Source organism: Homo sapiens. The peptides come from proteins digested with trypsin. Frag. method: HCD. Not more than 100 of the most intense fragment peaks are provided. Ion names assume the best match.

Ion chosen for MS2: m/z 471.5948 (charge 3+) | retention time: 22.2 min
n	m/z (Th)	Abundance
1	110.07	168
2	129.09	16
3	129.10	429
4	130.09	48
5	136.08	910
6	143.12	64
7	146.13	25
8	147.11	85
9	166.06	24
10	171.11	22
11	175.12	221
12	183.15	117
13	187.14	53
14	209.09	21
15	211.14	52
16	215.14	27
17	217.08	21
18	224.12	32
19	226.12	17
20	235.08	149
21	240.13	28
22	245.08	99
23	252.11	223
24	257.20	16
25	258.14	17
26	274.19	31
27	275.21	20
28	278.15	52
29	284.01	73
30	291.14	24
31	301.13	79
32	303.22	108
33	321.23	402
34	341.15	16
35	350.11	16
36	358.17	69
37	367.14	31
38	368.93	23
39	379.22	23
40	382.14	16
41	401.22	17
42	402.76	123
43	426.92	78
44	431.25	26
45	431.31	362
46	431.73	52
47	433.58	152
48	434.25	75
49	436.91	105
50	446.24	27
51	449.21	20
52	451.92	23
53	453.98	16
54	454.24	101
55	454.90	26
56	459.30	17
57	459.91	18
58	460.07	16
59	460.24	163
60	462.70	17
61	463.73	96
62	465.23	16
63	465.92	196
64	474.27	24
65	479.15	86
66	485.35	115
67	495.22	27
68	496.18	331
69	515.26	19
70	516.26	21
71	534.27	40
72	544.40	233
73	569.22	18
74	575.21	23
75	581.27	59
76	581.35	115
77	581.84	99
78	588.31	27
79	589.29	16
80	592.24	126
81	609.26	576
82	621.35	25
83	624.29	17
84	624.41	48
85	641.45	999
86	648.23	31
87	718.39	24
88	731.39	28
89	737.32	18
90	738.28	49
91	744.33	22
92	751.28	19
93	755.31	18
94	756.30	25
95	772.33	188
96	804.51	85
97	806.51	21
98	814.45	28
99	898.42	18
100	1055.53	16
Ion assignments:
mz,ion
175.12,y1 +R
303.22,y2 +K
431.31,y3 +K
544.40,y4 +I
641.45,y5 +P
321.23,y5 2+
804.51,y6 +Y
402.76,y6 2+
459.30,y7 2+ +I
433.58,y10 3+ +HDE
252.11,b2 +NH
367.14,b3 +D
496.18,b4 +E
609.26,b5 +I
772.33,b6 +Y
624.41,y5-NH3
235.08,b2-NH3
350.11,b3-NH3
479.15,b4-NH3
592.24,b5-NH3
755.31,b6-NH3
224.12,a2
581.27,a5
744.33,a6
465.92,precursor-NH3 3+
183.15,PI-CO internal
211.14,PI internal
217.08,DE-CO internal
245.08,DE internal
257.20,KK internal
382.14,HDE internal
495.22,HDEI internal
110.07,Imm-H
136.08,Imm-Y
Putative peptide: NHDEIYPIKKR (0.99)